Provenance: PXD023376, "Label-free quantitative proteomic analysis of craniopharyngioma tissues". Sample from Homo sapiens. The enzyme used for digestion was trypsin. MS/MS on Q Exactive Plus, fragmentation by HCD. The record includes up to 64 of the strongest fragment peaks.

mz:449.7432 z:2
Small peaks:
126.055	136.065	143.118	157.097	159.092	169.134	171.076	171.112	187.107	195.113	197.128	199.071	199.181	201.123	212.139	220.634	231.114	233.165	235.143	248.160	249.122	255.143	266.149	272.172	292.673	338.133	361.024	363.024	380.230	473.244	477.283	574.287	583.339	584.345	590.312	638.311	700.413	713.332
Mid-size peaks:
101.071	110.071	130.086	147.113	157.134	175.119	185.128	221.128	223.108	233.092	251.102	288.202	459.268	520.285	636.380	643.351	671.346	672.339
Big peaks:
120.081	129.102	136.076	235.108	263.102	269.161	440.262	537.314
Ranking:
* DFVPPAPR (95%)
Mods: none
Theoretical neutral mass: 897.4709 Da
Error: +1.1 ppm
Bonds covered: 5 of 7
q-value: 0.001
From protein: Reticulon-4 (RTN4, Q9NQC3)
Protein positions: 84-91
Precursor neutral mass: 897.472 Da
Residues whose order the peaks leave open: D1-F2, P5-A6
Matched peaks: immonium F = 120.081; VP-CO internal = 169.134; y_1 = 175.119; PP internal = 195.113; VP internal = 197.128; y_4^2 = 220.634; a_2 = 235.108; y_2-NH3 = 255.143; b_2 = 263.102; PPA internal = 266.149; y_5^2 = 269.161; y_2 = 272.172; y_4 = 440.262; y_5-NH3 = 520.285; y_5 = 537.314; y_6 = 636.380